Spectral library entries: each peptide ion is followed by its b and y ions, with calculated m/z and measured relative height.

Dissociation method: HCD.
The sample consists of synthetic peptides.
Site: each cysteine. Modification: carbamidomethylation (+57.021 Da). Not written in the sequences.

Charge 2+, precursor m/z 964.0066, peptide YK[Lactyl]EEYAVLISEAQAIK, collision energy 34
• 147.113/18% "y1"
• 260.197/16% "y2"
• 331.234/23% "y3"
• 364.187/100% "b2"
• 459.293/22% "y4"
• 493.229/71% "b3"
• 530.330/39% "y5"
• 622.272/31% "b4"
• 659.372/15% "y6"
• 746.404/65% "y7"
• 856.372/12% "b6"
• 859.488/48% "y8"
• 955.441/10% "b7"
• 972.572/69% "y9"
• 1071.641/48% "y10"
• 1142.678/49% "y11"
• 1181.609/8% "b9"
• 1305.741/30% "y12"
• 1397.683/9% "b11"
• 1434.784/14% "y13"
• 1468.721/6% "b12"
• 1563.826/31% "y14"

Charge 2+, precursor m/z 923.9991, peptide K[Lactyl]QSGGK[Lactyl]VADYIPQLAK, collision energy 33
• 147.113/5% "y1"
• 218.150/35% "y2"
• 329.182/25% "b2"
• 331.234/11% "y3"
• 416.214/10% "b3"
• 459.293/3% "y4"
• 473.235/1% "b4"
• 530.257/4% "b5"
• 556.345/100% "y5"
• 669.429/7% "y6"
• 730.373/5% "b6"
• 815.428/1% "b14²⁺"
• 829.441/2% "b7"
• 832.493/6% "y7"
• 900.479/2% "b8"
• 947.520/7% "y8"
• 1015.505/3% "b9"
• 1018.557/16% "y9"
• 1117.625/10% "y10"
• 1178.569/2% "b10"
• 1291.653/2% "b11"
• 1317.741/2% "y11"
• 1374.763/2% "y12"
• 1431.784/5% "y13"
• 1518.816/12% "y14"
• 1629.848/1% "b14"

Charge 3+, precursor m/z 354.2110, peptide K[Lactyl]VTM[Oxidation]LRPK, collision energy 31
• 147.113/47% "y1"
• 201.123/14% "b3²⁺"
• 244.166/11% "y2"
• 300.192/27% "b2"
• 330.697/6% "y5²⁺"
• 381.221/100% "y6²⁺"
• 400.267/11% "y3"
• 401.239/5% "b3"
• 409.234/7% "b6²⁺"
• 430.755/22% "y7²⁺"
• 513.351/34% "y4"
• 548.275/4% "b4"
• 660.386/8% "y5"
• 661.359/1% "b5"
• 761.434/7% "y6"
• 817.460/1% "b6"

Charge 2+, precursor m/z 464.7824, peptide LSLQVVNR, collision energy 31
• 175.119/66% "y1"
• 201.123/60% "b2"
• 314.207/15% "b3"
• 364.724/6% "y6²⁺"
• 388.230/53% "y3"
• 442.266/33% "b4"
• 487.299/69% "y4"
• 615.357/100% "y5"
• 728.441/82% "y6"
• 815.473/52% "y7"

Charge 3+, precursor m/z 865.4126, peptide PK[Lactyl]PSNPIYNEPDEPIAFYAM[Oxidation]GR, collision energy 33
• 175.119/13% "y1"
• 232.140/7% "y2"
• 298.176/39% "b2"
• 347.182/19% "b6²⁺"
• 379.176/4% "y3"
• 403.724/6% "b7²⁺"
• 450.213/11% "y4"
• 482.261/5% "b4"
• 521.263/11% "y9²⁺"
• 596.304/100% "b5"
• 606.798/9% "b10²⁺"
• 613.276/19% "y5"
• 691.824/9% "y12²⁺"
• 693.357/5% "b6"
• 760.345/27% "y6"
• 777.360/4% "b13²⁺"
• 806.441/31% "b7"
• 831.382/37% "y7"
• 944.466/10% "y8"
• 969.504/11% "b8"
• 1041.519/46% "y9"
• 1083.547/5% "b9"
• 1170.561/10% "y10"
• 1212.589/19% "b10"
• 1285.588/10% "y11"
• 1382.641/46% "y12"
• 1511.683/2% "y13"
• 1553.712/7% "b13"
• 1625.726/4% "y14"
• 1788.790/4% "y15"

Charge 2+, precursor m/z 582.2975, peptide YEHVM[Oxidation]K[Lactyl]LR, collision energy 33
• 175.119/27% "y1"
• 288.203/6% "y2"
• 293.113/8% "b2"
• 430.172/57% "b3"
• 436.245/100% "y6²⁺"
• 488.319/16% "y3"
• 500.766/12% "y7²⁺"
• 529.241/9% "b4"
• 635.354/42% "y4"
• 676.276/3% "b5"
• 734.423/44% "y5"
• 871.482/21% "y6"
• 876.392/3% "b6"
• 989.476/2% "b7"
• 1000.524/3% "y7"

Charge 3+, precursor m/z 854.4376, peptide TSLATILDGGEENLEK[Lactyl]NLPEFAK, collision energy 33
• 147.113/23% "y1"
• 183.113/6% "y3²⁺"
• 189.087/8% "b2"
• 218.150/18% "y2"
• 302.171/7% "b3"
• 365.218/19% "y3"
• 373.208/10% "b4"
• 474.256/6% "b5"
• 494.261/8% "y4"
• 587.340/7% "b6"
• 591.314/100% "y5"
• 704.398/16% "y6"
• 818.441/28% "y7"
• 1018.557/23% "y8"
• 1130.571/6% "y20²⁺"
• 1147.599/25% "y9"
• 1260.683/8% "y10"
• 1374.726/5% "y11"

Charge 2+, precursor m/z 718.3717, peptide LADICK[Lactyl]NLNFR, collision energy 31
• 175.119/37% "y1"
• 185.128/35% "b2"
• 300.155/100% "b3"
• 322.187/16% "y2"
• 413.239/11% "b4"
• 432.240/1% "y6²⁺"
• 436.230/20% "y3"
• 549.314/12% "y4"
• 573.270/2% "b5"
• 663.357/43% "y5"
• 773.386/3% "b6"
• 863.473/57% "y6"
• 1000.513/1% "b8"
• 1114.556/1% "b9"
• 1136.588/1% "y8"
• 1251.615/1% "y9"
• 1261.625/1% "b10"

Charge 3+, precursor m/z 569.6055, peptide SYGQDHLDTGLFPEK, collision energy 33
• 147.113/28% "y1"
• 187.108/4% "y3²⁺"
• 251.103/16% "b2"
• 276.155/9% "y2"
• 308.124/3% "b3"
• 373.208/100% "y3"
• 520.277/25% "y4"
• 578.803/9% "y10²⁺"
• 633.361/2% "y5"
• 636.317/6% "y11²⁺"
• 690.382/9% "y6"
• 728.857/60% "y13²⁺"
• 791.430/13% "y7"
• 810.389/7% "y14²⁺"
• 906.457/22% "y8"
• 1019.541/13% "y9"
• 1074.449/3% "b10"
• 1156.600/3% "y10"
• 1271.627/5% "y11"